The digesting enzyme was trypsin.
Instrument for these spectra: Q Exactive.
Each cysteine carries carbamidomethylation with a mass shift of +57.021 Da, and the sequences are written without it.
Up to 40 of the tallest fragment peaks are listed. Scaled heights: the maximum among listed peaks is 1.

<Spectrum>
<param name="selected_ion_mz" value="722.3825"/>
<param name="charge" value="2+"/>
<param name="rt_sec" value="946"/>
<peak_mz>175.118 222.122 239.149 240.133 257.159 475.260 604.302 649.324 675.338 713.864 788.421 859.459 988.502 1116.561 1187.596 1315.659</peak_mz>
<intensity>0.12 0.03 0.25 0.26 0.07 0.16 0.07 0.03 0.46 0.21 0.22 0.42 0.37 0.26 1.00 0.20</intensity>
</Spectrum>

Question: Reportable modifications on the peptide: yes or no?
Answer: No modification to report.

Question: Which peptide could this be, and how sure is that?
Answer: KQAQEAIAEQATR
Match confidence: 0.99

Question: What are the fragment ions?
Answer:
  175.118 y1
  239.149 b2-H2O
  240.133 b2-NH3
  257.159 b2
  475.260 y4
  604.302 y5
  649.324 y12-H2O 2+
  675.338 y6
  713.864 prec-NH3 2+
  788.421 y7
  859.459 y8
  988.502 y9
  1116.561 y10
  1187.596 y11
  1315.659 y12